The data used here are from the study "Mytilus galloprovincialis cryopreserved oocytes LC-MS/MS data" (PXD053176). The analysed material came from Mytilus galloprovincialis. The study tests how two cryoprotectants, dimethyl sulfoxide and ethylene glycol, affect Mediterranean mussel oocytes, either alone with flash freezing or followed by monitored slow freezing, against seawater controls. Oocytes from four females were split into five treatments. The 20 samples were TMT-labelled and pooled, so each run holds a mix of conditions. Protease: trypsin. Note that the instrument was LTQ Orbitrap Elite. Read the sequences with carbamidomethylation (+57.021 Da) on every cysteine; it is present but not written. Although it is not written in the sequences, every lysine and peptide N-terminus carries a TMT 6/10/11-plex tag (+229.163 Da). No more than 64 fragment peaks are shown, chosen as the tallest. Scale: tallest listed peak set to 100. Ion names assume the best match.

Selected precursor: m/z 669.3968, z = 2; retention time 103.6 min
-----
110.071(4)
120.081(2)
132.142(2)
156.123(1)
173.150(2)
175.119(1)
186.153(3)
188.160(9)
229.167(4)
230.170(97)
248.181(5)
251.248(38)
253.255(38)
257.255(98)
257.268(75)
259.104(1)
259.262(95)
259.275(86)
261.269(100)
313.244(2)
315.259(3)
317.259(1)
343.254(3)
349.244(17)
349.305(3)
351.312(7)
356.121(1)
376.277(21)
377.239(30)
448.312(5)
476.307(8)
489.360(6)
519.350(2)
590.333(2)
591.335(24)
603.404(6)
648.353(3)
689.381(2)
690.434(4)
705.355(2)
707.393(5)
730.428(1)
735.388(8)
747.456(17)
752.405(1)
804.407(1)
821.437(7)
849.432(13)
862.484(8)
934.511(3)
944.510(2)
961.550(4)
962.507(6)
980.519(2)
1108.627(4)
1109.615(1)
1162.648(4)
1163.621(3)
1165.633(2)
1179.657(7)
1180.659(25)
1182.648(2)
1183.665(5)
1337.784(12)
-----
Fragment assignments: 376.277 y(1), 489.360 y(2), 603.404 y(3), 690.434 y(4), 747.456 y(5), 862.484 y(6), 961.550 y(7), 377.239 b(1), 476.307 b(2), 591.335 b(3), 648.353 b(4), 735.388 b(5), 849.432 b(6), 962.507 b(7), 730.428 y(5)-NH3, 944.510 b(7)-H2O, 349.244 a(1), 448.312 a(2), 707.393 a(5), 821.437 a(6), 1337.784 precursor, 120.081 imm(F), 230.170 cleaved tag
Leading candidate: FVDGSNLK
ID confidence: 0.99
Precursor mass error: +2.5 ppm
Cleavages seen: 7 of 7
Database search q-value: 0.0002
Taxon: Mytilus galloprovincialis